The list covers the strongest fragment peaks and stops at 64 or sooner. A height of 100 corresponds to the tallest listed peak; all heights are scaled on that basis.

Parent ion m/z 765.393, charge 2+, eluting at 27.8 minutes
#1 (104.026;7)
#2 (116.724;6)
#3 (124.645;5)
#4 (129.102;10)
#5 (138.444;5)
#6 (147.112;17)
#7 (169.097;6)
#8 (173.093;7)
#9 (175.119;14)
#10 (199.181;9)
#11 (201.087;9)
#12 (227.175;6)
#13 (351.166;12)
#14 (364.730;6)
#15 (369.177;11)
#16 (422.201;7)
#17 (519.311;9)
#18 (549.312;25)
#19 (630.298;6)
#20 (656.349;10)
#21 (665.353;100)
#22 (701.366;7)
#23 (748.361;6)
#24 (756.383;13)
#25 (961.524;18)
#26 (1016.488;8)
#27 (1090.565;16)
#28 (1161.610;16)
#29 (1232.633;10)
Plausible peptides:
* EAPAAEAEK[+114.0429]SVSVK: 0.99
PTMs: a diglycine remnant of ubiquitin on K9
Formula: C64H108N18O25
Theoretical neutral mass: 1528.7733 Da
Intensity explained: 71%
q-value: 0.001
Measured neutral mass: 1528.771 Da
Order taken from the database: E1-A2, A7-K9, S10-V13
Assignments: [(147.112, "y1 +K"), (519.311, "y5"), (961.524, "y8 +AEK[+114.0429]"), (1090.565, "y9 +E"), (1161.610, "y10 +A"), (1232.633, "y11 +A"), (665.353, "y12^2 +P"), (201.087, "b2 +EA"), (369.177, "b4 +PA"), (129.102, "y1-H2O"), (656.349, "y12-H2O^2"), (351.166, "b4-H2O"), (422.201, "b5-H2O"), (173.093, "a2"), (756.383, "p-H2O^2"), (169.097, "internal AP")]

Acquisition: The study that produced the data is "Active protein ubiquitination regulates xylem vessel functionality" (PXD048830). This sample is of Arabidopsis thaliana origin. Conditions of this sample: material: seedling; treatment: dexamethasone (DEX); dose: 10 uM; time: 6 h; medium: Murashige and Skoog medium; extract: ubiquitin remnant (K-ε-GG) peptide immunoprecipitation. Cleavage enzyme: trypsin. Instrument: Q Exactive Plus (fragmentation by HCD).